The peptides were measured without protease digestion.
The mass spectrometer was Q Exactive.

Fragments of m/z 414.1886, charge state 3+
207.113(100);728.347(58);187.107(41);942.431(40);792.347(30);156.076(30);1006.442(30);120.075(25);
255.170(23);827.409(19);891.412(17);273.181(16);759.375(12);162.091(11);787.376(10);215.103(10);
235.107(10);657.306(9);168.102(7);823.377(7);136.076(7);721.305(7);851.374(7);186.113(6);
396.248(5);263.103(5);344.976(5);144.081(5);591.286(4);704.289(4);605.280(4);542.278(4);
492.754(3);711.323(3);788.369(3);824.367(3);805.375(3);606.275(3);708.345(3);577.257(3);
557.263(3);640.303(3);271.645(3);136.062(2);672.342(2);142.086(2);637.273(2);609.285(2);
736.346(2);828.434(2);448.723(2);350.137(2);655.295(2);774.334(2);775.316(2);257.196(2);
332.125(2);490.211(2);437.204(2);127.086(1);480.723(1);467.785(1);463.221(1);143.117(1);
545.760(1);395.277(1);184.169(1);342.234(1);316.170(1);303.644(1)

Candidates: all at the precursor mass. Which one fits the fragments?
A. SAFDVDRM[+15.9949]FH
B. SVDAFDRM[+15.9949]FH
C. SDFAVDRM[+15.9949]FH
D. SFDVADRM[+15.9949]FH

SFDVADRM[+15.9949]FH, listed as D. Number of matched b and y ions: 5 for A, 6 for B, 7 for C and 10 for D.

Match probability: 99%
What each peak is: a2+ (207.113), y6-CH4SO+ (728.347), y6+ (792.347), y1+ (156.076), y8+ (1006.442), y7-CH4SO+ (827.409), y7+ (891.412), b2+ (235.107), y5-CH4SO+ (657.306), y5+ (721.305), y4-CH4SO+ (542.278), y4+ (606.275), y9++ (577.257), y4-CH4SO++ (271.645), b3+ (350.137), b7-NH3+ (774.334), y6-NH3+ (775.316), b3-H2O+ (332.125), y7-H2O++ (437.204), y4++ (303.644)